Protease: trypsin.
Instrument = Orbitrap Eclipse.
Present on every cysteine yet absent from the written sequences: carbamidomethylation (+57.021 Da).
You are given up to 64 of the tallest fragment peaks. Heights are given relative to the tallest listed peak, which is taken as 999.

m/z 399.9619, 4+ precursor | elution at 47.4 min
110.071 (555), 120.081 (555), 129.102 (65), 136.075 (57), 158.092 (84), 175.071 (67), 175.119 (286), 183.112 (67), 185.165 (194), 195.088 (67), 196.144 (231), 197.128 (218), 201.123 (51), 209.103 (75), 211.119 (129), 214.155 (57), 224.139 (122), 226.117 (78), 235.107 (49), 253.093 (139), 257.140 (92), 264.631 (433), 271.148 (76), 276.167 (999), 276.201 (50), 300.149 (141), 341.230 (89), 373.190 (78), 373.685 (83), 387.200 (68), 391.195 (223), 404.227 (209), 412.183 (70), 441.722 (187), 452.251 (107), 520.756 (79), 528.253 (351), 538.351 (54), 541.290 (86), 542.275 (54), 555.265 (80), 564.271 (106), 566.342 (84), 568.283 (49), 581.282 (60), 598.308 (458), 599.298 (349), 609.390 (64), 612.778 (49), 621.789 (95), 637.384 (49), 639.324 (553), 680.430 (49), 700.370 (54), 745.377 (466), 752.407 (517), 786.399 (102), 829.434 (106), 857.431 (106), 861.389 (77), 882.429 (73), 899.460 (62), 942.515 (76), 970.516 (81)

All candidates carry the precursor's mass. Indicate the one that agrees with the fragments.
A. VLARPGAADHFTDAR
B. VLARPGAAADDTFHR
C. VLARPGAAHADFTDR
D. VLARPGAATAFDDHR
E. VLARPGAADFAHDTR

Answer: E (VLARPGAADFAHDTR). Ion types: b and y; matched: 3 for A, 2 for B, 3 for C, 2 for D and 8 for E.

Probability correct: 0.99
Peak labels: 276.167 (y2) | 120.081 (immonium F) | 110.071 (immonium H) | 264.631 (y4++) | 528.253 (y4) | 175.119 (y1) | 391.195 (y3) | 185.165 (a2) | 300.149 (y5++) | 253.093 (internal HD) | 341.230 (internal LAR) | 158.092 (y1-NH3) | 373.685 (y6++) | 226.117 (internal PGA) | 861.389 (y7) | 209.103 (internal AH) | 412.183 (internal PGAAD) | 581.282 (y5-H2O)
Likely co-fragmented peptide: QLLDSGTHFGHQTR (4+, m/z 399.95): 404.227 (y3) | 598.308 (y5) | 745.377 (y6) | 882.429 (y7)